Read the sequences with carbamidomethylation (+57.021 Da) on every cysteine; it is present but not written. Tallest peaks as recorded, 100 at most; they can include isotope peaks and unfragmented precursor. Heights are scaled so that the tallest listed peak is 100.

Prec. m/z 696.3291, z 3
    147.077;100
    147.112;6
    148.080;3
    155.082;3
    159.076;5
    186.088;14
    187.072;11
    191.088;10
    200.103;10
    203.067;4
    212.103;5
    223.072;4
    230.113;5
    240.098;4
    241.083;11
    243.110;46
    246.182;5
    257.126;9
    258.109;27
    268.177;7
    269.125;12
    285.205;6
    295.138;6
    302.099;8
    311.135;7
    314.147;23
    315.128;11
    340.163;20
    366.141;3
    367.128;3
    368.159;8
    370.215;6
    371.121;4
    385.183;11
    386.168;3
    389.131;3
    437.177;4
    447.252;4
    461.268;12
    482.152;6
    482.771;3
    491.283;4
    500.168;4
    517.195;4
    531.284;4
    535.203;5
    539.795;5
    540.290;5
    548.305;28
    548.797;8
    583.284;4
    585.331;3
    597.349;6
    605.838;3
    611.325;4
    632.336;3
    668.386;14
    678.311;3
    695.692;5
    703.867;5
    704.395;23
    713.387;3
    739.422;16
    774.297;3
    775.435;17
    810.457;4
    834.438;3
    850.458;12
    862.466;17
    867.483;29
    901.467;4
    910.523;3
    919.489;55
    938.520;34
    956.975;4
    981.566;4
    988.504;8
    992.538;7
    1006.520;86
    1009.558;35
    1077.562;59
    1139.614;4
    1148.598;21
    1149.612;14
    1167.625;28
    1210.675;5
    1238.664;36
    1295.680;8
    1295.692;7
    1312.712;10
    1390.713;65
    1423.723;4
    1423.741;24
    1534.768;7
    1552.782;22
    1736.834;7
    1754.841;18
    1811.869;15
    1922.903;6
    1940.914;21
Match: KRPGSAAAQAASAAGQESDGEQ (confident)
Precursor error: -1.0 ppm
Explained intensity: 48%
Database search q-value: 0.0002
From protein: Bifunctional protein GlmU (glmU, A0ABY3ZA39)
Residues: 464-485
Taxon: Streptomyces rimosus
Labelled peaks: 147.077 y1 +Q; 535.203 y5; 285.205 b2 +KR; 597.349 b6; 668.386 b7 +A; 739.422 b8 +A; 370.215 b8(2+); 867.483 b9 +Q; 938.520 b10 +A; 1009.558 b11 +A; 548.797 b12(2+) +S; 1167.625 b13 +A; 1238.664 b14 +A; 1295.680 b15 +G; 1423.741 b16 +Q; 1552.782 b17 +E; 1754.841 b19 +SD; 1811.869 b20 +G; 1940.914 b21 +E; 258.109 y2-18; 315.128 y3-18; 517.195 y5-18; 774.297 y7-18; 268.177 b2-17; 850.458 b9-17; 992.538 b11-17; 539.795 b12-18(2+); 540.290 b12-17(2+); 611.325 b14-17(2+); 703.867 b16-17(2+); 1534.768 b17-18; 1736.834 b19-18; 1922.903 b21-18; 910.523 a10; 981.566 a11; 1210.675 a14; 155.082 int PG; 159.076 int SA; 186.088 int GQ; 187.072 int GE; 200.103 int AQ; 203.067 int SD; 212.103 int SAA-18; 230.113 int SAA; 257.126 int AGQ; 302.099 int DGE; 386.168 int AGQE; 389.131 int ESDG; 148.080 y1 isotope

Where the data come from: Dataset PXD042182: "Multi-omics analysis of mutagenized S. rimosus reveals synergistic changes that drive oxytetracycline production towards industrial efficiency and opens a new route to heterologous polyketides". Sample from Streptomyces rimosus subsp. rimosus. Conditions of this sample: material: cells. Proteolytic enzyme: trypsin. The data come from Q Exactive HF. These are deconvoluted peaks, so an ion of higher charge, the precursor included, can appear at its 1+ m/z.